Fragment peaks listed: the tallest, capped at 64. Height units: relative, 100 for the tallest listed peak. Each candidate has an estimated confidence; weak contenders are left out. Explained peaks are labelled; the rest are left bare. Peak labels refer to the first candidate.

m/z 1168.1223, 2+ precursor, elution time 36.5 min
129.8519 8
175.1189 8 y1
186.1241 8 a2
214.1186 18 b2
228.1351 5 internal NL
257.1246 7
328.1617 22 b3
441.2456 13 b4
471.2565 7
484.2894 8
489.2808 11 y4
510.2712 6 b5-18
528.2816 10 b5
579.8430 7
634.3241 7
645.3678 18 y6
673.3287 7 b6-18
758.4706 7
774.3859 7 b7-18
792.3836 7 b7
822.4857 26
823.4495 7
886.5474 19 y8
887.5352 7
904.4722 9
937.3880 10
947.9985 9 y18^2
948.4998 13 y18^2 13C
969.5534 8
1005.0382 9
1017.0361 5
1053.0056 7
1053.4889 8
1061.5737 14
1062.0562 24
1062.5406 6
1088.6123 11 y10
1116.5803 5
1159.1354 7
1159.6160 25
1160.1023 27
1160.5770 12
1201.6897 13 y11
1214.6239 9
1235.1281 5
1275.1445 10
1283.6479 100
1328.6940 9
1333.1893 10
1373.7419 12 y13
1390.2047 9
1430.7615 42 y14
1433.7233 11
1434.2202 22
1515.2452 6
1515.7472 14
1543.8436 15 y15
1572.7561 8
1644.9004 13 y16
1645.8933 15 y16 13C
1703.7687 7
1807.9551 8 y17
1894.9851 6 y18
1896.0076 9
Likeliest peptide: NVNLSYTLGGDISDKLGVNSLR
How sure: near certain
Modifications: none | Formula: C100H167N29O35 | Calculated monoisotopic mass: 2334.2179 Da | Matched intensity: 39% | Source protein: TonB-dependent receptor plug (Celly_0671, F0RBA3) | Taxon: Cellulophaga lytica | Residues the ladder does not order: N1-V2, G10-D11, S13-D14, K15-L16, G17-V18, N19-L21
Likely interfering peptide: TLQQYMDENGGMFPQLHISK/2 at m/z 1169.06, with b4 471.26; y4 484.29; b5 634.32; y7 822.49; y8 969.55; y14 1572.76

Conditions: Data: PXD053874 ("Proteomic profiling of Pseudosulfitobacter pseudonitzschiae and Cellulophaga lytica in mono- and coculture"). Organisms in this study: Cellulophaga lytica and Pseudosulfitobacter pseudonitzschiae. The study examines how coculture on agar affects the proteomes of the marine bacteria Pseudosulfitobacter pseudonitzschiae SW and Cellulophaga lytica PlyA2, which interact through microbial hitchhiking. Monocultures of each strain and cocultures were grown on rich marine agar, with four biological replicate plates per condition, and analysed by label-free shotgun proteomics. Proteins were cut into peptides with trypsin. The peptide ions were fragmented by HCD; the mass spectrometer was Orbitrap Exploris 480.